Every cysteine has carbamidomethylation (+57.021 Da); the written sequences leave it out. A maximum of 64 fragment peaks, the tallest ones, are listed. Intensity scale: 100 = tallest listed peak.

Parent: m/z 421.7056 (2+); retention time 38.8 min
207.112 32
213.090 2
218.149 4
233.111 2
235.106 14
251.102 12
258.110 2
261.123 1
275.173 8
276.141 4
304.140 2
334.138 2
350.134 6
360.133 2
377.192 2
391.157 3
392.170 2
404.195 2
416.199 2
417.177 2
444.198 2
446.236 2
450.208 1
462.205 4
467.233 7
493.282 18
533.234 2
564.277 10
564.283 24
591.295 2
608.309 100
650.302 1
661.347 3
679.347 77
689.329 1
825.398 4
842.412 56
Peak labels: 218.149 y2 +AK, 275.173 y3 +G, 493.282 y5 +AF, 608.309 y6 +D, 679.347 y7 +A, 235.106 b2 +YA, 350.134 b3 +D, 661.347 y7-18, 207.112 a2, 842.412 precursor, 258.110 ADA internal
Proposed peptide: YADAFGAK (near certain, 99%)
Mass error: -0.4 ppm
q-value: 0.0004
Neutral mass: 841.397 Da
Order taken from the database: A4-F5, A7-K8

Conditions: The sample material stems from Xenopus laevis. Conditions of this sample: material: chromatin immunoprecipitate from sperm nuclei replicated in egg extract; extract: formaldehyde cross-linked chromatin immunoprecipitation, in-gel tryptic digest. enzyme=trypsin. Instrument = TripleTOF 4600.